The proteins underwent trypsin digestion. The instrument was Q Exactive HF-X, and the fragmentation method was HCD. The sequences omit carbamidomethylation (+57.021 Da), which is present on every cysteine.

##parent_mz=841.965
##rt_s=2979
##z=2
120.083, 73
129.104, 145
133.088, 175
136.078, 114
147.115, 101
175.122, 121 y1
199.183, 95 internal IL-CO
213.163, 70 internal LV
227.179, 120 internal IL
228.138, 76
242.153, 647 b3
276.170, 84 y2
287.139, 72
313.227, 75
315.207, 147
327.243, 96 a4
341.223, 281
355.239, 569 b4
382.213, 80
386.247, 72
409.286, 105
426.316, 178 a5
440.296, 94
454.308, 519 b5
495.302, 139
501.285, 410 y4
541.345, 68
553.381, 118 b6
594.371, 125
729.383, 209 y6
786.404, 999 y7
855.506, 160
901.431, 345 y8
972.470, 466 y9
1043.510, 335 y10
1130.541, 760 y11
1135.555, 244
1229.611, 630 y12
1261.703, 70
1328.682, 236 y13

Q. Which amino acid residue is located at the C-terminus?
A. Arginine [R].

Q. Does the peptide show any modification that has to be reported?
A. None.

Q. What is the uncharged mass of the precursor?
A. Applying (m/z − 1.00728) × 2 yields 1681.915 Da.

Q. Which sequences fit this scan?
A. GAILVVSAADGPMPQTR
Confidence: secure

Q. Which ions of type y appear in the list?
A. y1, y2, y4, y6, y7, y8, y9, y10, y11, y12 and y13.

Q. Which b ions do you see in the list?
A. b3, b4, b5 and b6.

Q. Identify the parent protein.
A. Elongation factor Tu (tuf, A0A2R7ZTT3, Carnobacterium divergens), residues 101 to 117 (not unique: other genes encoding it, 1).